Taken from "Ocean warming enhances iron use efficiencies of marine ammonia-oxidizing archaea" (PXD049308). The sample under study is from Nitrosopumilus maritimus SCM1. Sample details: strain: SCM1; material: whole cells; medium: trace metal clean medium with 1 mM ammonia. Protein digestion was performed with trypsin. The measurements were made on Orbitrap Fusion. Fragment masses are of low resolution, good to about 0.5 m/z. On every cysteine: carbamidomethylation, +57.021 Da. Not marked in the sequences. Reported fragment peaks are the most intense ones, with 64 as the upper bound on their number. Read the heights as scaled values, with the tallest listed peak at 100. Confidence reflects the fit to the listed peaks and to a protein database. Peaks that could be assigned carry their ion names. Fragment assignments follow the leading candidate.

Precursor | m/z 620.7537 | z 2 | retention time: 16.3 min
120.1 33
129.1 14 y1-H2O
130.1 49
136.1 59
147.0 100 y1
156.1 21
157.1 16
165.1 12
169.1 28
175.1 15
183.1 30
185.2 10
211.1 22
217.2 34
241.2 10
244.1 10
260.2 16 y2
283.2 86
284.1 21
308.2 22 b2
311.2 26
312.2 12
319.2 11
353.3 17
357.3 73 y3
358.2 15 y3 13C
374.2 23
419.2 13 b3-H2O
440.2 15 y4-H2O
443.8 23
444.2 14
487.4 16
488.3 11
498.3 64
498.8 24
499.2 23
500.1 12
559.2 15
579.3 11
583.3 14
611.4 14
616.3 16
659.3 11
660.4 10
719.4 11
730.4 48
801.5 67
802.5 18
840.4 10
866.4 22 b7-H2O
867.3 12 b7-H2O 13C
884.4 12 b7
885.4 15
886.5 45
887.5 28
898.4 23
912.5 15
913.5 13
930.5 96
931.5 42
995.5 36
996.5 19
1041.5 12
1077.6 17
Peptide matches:
#1 FCEECGTPLQ	90%
Modifications: only the fixed ones
Calculated monoisotopic mass: 1239.4900 Da
Explained intensity: 19%
From protein: Zinc-ribbon domain-containing protein (Nmar_0209, A9A2X7)
Protein positions: 247-256
Taxon: Nitrosopumilus maritimus
Precursor neutral mass: 1239.493 Da
Order not shown by the fragments: F1-C2, E3-T7